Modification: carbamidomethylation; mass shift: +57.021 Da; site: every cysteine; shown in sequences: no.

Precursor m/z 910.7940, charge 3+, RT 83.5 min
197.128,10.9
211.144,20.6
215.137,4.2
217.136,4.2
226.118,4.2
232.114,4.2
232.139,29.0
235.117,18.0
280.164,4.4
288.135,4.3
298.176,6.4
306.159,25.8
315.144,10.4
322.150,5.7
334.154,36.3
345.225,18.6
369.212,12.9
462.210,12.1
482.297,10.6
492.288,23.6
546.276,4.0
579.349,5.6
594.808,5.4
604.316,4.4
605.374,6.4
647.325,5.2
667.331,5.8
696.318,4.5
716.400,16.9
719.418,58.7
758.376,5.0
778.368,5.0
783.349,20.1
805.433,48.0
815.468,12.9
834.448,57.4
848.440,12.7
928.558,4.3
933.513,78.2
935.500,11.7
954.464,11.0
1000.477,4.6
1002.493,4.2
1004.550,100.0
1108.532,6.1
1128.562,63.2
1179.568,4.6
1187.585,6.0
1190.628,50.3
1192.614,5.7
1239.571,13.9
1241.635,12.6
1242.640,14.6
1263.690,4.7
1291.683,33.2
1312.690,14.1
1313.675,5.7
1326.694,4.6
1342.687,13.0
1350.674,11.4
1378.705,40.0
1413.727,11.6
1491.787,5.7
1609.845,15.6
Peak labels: no ion series assigned
Proposed sequence: unassigned
Precursor neutral mass: 2729.360 Da

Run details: Taxon: Dreissena polymorpha. The proteins were cleaved with trypsin. Mass spectrometer used: Q Exactive HF.